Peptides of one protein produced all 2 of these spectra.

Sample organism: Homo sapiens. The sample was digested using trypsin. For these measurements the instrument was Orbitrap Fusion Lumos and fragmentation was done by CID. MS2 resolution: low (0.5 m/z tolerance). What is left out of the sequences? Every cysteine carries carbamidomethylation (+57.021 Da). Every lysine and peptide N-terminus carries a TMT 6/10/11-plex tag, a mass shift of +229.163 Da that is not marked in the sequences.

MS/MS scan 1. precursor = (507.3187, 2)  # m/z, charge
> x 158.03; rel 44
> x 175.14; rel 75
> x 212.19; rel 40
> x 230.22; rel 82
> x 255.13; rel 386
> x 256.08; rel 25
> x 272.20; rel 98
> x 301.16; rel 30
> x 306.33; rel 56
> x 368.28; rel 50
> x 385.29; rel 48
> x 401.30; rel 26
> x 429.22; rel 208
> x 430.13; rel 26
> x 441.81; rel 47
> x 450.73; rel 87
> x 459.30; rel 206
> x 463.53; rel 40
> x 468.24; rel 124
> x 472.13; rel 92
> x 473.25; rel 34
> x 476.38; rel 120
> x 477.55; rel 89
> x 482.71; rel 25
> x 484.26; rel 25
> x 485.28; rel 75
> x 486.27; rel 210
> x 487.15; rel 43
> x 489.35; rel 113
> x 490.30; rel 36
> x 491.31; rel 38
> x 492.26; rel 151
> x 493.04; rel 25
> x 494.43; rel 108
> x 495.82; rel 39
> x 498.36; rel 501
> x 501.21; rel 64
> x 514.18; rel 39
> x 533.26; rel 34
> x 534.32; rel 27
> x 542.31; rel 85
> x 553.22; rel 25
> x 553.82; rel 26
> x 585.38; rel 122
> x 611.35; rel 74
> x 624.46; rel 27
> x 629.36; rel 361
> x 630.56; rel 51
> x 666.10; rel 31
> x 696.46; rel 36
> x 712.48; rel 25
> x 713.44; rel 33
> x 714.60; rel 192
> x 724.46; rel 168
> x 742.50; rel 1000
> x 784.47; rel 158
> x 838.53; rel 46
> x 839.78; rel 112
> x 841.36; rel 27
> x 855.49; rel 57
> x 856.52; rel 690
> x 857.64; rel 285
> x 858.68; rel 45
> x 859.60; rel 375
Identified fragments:
mz,ion
175.14,y1+ +R
272.20,y2+ +P
385.29,y3+ +L
585.38,y5+ +IS
713.44,y6+ +Q
301.16,b1+ +A
429.22,b2+ +Q
542.31,b3+ +I
629.36,b4+ +S
742.50,b5+ +L
255.13,y2-NH3+
368.28,y3-NH3+
696.46,y6-NH3+
611.35,b4-H2O+
724.46,b5-H2O+
401.30,a2+
498.36,p-H2O++
430.13,b2+ M+1
Best match: AQISLPR - 0.99

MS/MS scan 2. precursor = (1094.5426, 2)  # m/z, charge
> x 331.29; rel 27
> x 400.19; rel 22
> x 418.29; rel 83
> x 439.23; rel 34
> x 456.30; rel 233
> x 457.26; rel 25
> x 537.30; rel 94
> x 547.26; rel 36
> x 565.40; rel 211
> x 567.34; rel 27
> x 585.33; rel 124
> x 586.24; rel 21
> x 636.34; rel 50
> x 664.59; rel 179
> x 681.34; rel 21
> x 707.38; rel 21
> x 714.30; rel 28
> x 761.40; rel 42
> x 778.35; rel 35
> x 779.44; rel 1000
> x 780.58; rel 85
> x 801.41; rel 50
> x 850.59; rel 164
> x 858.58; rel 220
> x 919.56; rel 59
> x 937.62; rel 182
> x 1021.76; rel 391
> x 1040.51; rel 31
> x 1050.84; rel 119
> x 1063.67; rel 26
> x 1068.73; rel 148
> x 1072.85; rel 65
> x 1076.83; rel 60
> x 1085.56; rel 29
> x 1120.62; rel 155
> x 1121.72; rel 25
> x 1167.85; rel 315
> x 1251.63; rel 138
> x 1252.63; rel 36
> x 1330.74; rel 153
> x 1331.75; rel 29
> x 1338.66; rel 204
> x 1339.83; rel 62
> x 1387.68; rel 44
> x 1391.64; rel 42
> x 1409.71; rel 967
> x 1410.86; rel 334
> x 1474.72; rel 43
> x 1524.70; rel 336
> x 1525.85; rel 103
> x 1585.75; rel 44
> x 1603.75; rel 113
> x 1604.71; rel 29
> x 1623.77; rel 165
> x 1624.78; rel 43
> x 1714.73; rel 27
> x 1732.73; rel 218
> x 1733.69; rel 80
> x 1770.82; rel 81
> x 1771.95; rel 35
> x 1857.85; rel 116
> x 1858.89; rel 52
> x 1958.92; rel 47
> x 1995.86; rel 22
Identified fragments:
mz,ion
456.30,y4+
585.33,y5+ +E
714.30,y6+ +E
801.41,y7+ +S
858.58,y8+ +G
1021.76,y9+ +Y
1120.62,y10+ +V
1251.63,y11+ +M
1338.66,y12+ +S
1409.71,y13+ +A
1524.70,y14+ +D
1623.77,y15+ +V
1770.82,y16+ +F
1857.85,y17+ +S
331.29,b1+ +T
418.29,b2+ +S
565.40,b3+ +F
664.59,b4+ +V
779.44,b5+ +D
850.59,b6+ +A
937.62,b7+ +S
1068.73,b8+ +M
1330.74,b10+ +VY
1387.68,b11+ +G
1474.72,b12+ +S
1603.75,b13+ +E
1732.73,b14+ +E
439.23,y4-NH3+
567.34,y5-H2O+
1391.64,y13-H2O+
400.19,b2-H2O+
547.26,b3-H2O+
761.40,b5-H2O+
919.56,b7-H2O+
1585.75,b13-H2O+
1714.73,b14-H2O+
1995.86,b17-H2O+
537.30,a3+
636.34,a4+
1040.51,a8+
1085.56,p-H2O++
457.26,y4+ M+1
586.24,y5+ M+1
780.58,b5+ M+1
1121.72,y10+ M+1
1252.63,y11+ M+1
1331.75,b10+ M+1
1339.83,y12+ M+1
1410.86,y13+ M+1
1525.85,y14+ M+1
1604.71,b13+ M+1
1624.78,y15+ M+1
1733.69,b14+ M+1
1771.95,y16+ M+1
1858.89,y17+ M+1
Best match: TSFVDASMVYGSEEPLAR - 0.99

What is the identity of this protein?
Myeloperoxidase (MPO, P05164).

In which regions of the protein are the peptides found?
TSFVDASMVYGSEEPLAR (334-351), AQISLPR (695-701).

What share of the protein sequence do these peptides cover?
Of 745 residues, they cover 25 (3%).